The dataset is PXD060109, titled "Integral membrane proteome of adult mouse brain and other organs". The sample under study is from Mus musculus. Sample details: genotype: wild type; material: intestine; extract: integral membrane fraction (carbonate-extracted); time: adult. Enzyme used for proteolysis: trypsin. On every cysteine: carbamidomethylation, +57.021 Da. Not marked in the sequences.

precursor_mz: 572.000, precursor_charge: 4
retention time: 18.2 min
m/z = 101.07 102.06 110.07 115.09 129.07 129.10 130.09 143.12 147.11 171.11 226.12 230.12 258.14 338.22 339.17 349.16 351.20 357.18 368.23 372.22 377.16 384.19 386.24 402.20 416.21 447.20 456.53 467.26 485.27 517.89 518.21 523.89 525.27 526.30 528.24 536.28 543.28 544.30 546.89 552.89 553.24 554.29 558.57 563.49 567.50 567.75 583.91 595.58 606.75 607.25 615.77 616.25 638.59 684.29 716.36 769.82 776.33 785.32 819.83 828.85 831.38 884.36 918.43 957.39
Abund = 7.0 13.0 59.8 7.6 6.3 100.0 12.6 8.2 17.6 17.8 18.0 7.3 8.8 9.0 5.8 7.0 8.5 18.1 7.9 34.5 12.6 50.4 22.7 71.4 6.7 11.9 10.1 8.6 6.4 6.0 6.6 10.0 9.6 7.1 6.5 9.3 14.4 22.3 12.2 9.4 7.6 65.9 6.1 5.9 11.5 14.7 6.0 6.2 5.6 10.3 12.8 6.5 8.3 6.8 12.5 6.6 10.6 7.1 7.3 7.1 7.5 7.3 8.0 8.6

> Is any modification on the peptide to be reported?
Yes, record cyclisation to pyroglutamate on the N-terminus.

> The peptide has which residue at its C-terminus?
Lysine (K)

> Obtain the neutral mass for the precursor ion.
By the relation M = (m/z − 1.00728) × 4, M is 2283.971 Da.

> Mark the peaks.
129.10 [y1-H2O], 110.07 [H immonium], 372.22 [y3], 147.11 [y1], 567.75 [prec-NH3^4+], 102.06 [E immonium], 615.77 [b10^2+], 377.16 [b3], 130.09 [y1-NH3], 716.36 [y6], 567.50 [prec-H2O^4+], 607.25 [b10-NH3^2+], 456.53 [b11^3+], 523.89 [b13^3+], 552.89 [b14^3+], 258.14 [y2-NH3], 957.39 [b16^2+], 638.59 [b16^3+], 918.43 [y8], 831.38 [y7], 819.83 [b14-H2O^2+], 884.36 [b15-NH3^2+], 785.32 [b13^2+], 828.85 [b14^2+], 349.16 [a3], 101.07 [Q immonium], 684.29 [b11^2+], 528.24 [y9^2+], 595.58 [b15^3+], 606.75 [b10-H2O^2+]

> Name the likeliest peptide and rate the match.
1. (-17.03)-QQHTQEHTQEHSDSQEPQK (secure)

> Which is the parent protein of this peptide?
Peroxisome assembly protein 26 (Pex26, Q8BGI5), residues 200 to 218.

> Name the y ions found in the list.
y1, y3, y6, y7, y8 and y9.

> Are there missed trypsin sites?
None were missed.

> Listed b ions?
b3, b10, b11, b13, b14, b15 and b16.